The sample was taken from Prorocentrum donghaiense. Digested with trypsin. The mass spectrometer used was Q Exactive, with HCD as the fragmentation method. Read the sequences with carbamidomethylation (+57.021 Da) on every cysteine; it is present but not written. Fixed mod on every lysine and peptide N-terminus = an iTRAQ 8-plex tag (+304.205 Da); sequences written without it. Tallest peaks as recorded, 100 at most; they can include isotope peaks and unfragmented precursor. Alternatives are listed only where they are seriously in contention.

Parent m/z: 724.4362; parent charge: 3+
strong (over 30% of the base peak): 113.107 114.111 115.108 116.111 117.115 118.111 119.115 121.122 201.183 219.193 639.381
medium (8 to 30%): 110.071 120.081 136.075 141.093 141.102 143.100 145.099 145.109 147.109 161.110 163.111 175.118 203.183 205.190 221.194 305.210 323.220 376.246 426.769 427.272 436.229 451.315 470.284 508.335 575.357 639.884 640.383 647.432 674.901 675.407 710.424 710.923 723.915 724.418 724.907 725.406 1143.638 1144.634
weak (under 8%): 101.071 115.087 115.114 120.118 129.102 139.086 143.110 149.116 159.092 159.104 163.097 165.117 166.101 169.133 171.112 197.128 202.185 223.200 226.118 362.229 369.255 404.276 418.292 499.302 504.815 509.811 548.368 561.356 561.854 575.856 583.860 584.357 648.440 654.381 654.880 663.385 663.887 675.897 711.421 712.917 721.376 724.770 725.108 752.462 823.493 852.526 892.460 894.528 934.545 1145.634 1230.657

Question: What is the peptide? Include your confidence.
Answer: KDSPLQAALMGK
Confidence in the match: very strong, 99%
Other contenders: none

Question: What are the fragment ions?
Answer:
- 101.071: imm Q
- 113.107: reporter ion
- 114.111: reporter ion
- 115.108: reporter ion
- 115.114: reporter ion
- 116.111: reporter ion
- 117.115: reporter ion
- 118.111: reporter ion
- 119.115: reporter ion
- 120.118: reporter ion
- 121.122: reporter ion
- 305.210: tag ion
- 369.255: b1++
- 426.769: b2++
- 427.272: b2++ isotope
- 451.315: y1
- 470.284: b3++
- 508.335: y2
- 509.811: b4-H2O++
- 575.357: b5++
- 575.856: b5++ isotope
- 639.381: y3
- 640.383: y3 isotope
- 674.901: b7++
- 675.407: b7++ isotope
- 710.424: b8++
- 710.923: b8++ isotope
- 711.421: b8++ 2nd isotope
- 752.462: y4
- 823.493: y5
- 852.526: b2
- 894.528: y6

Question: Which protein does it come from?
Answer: Isoleucyl-tRNA synthetase (PCOR1329_LOCUS26076, A0ABN9S303, Prorocentrum cordatum), residues 618 to 629.

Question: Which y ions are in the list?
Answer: y1, y2, y3, y4, y5 and y6.

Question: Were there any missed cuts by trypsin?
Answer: Number missed: 1, directly after K1.

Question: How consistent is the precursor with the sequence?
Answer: Theoretical m/z 724.4377; mass error -2.0 ppm.